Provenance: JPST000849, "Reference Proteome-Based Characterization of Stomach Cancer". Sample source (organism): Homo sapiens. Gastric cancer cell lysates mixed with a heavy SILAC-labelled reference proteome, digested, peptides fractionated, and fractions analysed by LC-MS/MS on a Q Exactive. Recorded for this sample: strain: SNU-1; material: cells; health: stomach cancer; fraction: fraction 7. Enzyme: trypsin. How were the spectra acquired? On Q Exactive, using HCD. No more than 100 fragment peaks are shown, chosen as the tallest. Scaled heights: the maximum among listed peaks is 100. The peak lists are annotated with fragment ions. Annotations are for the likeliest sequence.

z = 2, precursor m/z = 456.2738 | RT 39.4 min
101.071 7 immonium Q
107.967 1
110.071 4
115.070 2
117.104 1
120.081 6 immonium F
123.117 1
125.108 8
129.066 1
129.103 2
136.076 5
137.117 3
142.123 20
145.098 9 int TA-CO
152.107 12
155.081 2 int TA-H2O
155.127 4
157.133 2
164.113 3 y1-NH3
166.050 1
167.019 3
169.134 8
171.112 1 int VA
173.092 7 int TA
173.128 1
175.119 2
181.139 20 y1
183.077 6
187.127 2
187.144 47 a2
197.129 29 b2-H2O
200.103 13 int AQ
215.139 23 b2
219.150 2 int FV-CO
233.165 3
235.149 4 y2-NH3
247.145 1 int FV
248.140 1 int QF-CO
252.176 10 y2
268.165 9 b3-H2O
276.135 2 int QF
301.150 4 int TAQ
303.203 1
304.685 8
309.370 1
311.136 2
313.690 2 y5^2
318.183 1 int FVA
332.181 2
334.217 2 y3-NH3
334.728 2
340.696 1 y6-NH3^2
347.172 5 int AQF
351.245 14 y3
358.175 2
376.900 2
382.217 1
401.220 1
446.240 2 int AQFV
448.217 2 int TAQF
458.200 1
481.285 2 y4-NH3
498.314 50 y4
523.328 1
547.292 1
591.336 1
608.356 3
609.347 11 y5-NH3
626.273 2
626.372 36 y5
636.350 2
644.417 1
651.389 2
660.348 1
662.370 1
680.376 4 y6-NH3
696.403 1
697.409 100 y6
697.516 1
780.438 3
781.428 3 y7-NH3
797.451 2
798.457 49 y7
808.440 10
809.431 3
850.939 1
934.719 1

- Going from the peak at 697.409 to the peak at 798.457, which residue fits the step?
  Delta = 101.048; match: threonine (T) (residue mass 101.048).

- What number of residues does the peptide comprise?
  8 amino acid residues.

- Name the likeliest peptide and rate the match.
  LTAQFVAR(+6) [99%]